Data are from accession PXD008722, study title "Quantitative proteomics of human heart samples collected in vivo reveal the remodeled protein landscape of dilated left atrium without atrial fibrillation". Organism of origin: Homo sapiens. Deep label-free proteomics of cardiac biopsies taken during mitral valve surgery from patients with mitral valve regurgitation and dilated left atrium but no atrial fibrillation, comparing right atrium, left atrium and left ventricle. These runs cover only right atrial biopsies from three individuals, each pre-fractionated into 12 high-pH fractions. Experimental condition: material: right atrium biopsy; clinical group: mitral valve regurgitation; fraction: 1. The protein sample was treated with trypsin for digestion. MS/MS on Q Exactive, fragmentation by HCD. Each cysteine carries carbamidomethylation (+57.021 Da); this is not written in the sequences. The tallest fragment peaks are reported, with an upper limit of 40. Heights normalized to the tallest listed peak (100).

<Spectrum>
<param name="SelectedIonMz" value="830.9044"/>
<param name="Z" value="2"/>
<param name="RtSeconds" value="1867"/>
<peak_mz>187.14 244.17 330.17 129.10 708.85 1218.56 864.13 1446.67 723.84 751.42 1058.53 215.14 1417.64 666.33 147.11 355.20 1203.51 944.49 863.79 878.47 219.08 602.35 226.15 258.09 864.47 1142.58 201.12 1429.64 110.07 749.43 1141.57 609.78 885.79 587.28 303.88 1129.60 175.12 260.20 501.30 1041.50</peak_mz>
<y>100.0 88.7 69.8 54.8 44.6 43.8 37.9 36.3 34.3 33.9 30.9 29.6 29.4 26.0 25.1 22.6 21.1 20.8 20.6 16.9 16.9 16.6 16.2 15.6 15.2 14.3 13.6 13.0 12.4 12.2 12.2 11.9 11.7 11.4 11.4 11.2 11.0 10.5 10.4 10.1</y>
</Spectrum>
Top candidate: TIDLCNNPMTKEPK
How sure: very high
Alternative assignments: nothing close
Mods: only the fixed ones
Elemental formula: C69H117N19O24S2
Calculated mass: 1659.7960 Da
Precursor mass error: -1.1 ppm
Share of listed intensity explained: 67%
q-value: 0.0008
Protein: UDP-glucose:glycoprotein glucosyltransferase 1 (UGGT1, Q9NYU2)
Order taken from the database: T1-I2, N7-M9, K11-E12
Explained peaks: 147.11 [y1]; 244.17 [y2]; 501.30 [y4]; 602.35 [y5]; 944.49 [y8]; 1058.53 [y9]; 1218.56 [y10]; 609.78 [y10(2+)]; 666.33 [y11(2+)]; 1446.67 [y12]; 723.84 [y12(2+)]; 215.14 [b2]; 330.17 [b3]; 1417.64 [b12]; 129.10 [y1-H2O]; 226.15 [y2-H2O]; 355.20 [y3-H2O]; 1041.50 [y9-NH3]; 1429.64 [y12-NH3]; 187.14 [a2]; 587.28 [internal PMTKE]